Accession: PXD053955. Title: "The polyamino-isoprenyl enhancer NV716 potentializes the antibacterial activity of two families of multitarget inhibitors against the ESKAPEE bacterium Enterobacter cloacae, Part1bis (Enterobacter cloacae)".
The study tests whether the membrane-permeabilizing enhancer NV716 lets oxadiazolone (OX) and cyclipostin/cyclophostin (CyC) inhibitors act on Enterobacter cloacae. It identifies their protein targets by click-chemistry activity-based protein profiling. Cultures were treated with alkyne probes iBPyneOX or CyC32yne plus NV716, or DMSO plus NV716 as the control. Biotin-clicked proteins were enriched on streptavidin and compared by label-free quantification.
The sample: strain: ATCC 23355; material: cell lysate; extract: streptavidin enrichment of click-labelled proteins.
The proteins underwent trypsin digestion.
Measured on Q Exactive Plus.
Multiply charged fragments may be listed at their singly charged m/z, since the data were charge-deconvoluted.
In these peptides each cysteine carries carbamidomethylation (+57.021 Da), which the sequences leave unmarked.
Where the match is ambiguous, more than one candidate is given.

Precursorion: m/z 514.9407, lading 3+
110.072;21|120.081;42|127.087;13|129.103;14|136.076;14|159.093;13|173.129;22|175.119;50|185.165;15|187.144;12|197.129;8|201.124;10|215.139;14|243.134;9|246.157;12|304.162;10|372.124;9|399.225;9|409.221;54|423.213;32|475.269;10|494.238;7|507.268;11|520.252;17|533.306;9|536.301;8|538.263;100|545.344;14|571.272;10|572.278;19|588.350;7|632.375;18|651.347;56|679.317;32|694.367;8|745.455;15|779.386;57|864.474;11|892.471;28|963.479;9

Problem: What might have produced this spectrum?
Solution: VWHIEGGIIEYAR (firm, 99%)

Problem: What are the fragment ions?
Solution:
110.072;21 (Imm-H)|120.081;42 (unassigned)|127.087;13 (unassigned)|129.103;14 (unassigned)|136.076;14 (Imm-Y)|159.093;13 (Imm-W)|173.129;22 (unassigned)|175.119;50 (y1)|185.165;15 (unassigned)|187.144;12 (unassigned)|197.129;8 (unassigned)|201.124;10 (unassigned)|215.139;14 (int. IE-CO)|243.134;9 (int. IE)|246.157;12 (y2)|304.162;10 (unassigned)|372.124;9 (unassigned)|399.225;9 (unassigned)|409.221;54 (y3)|423.213;32 (b3)|475.269;10 (unassigned)|494.238;7 (unassigned)|507.268;11 (unassigned)|520.252;17 (y4-H2O)|533.306;9 (unassigned)|536.301;8 (b4)|538.263;100 (y4)|545.344;14 (unassigned)|571.272;10 (unassigned)|572.278;19 (unassigned)|588.350;7 (unassigned)|632.375;18 (unassigned)|651.347;56 (y5)|679.317;32 (unassigned)|694.367;8 (unassigned)|745.455;15 (unassigned)|779.386;57 (b7)|864.474;11 (a8)|892.471;28 (b8)|963.479;9 (unassigned)